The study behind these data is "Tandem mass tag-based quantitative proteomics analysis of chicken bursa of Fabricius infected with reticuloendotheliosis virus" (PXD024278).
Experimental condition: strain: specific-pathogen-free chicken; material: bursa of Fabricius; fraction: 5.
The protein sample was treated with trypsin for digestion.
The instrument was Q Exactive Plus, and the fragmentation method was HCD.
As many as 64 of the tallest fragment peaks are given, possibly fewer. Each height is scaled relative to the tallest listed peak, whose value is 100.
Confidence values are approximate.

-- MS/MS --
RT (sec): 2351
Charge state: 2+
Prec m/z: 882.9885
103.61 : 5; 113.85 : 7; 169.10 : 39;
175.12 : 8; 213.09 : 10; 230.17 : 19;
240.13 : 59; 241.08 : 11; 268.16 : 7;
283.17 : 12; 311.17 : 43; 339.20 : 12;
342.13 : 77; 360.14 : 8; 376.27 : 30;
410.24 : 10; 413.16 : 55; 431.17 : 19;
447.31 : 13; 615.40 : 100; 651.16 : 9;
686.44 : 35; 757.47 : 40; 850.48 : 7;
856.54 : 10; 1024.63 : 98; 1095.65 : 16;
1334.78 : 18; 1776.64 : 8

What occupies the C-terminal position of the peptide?
K = lysine.

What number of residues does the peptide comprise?
17 residues in total.

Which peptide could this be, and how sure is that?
{"[Acetyl]-SETAPAAAPAVAAPAAK[TMT6plex]": "99%"}

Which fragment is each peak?
169.10 → internal AP
230.17 → cleaved tag
240.13 → internal APA
241.08 → b2-H2O
268.16 → internal PAV
311.17 → internal APAA
339.20 → internal APAV
342.13 → b3-H2O
360.14 → b3
376.27 → y1
410.24 → internal PAVAA
413.16 → b4-H2O
431.17 → b4
447.31 → y2
615.40 → y4
686.44 → y5
757.47 → y6
856.54 → y7
1024.63 → y9
1095.65 → y10
1334.78 → y13

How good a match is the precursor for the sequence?
The calculated m/z is 882.9883, so the error is +0.2 ppm.

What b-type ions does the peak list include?
b3 and b4.

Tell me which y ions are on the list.
y1, y2, y4, y5, y6, y7, y9, y10 and y13.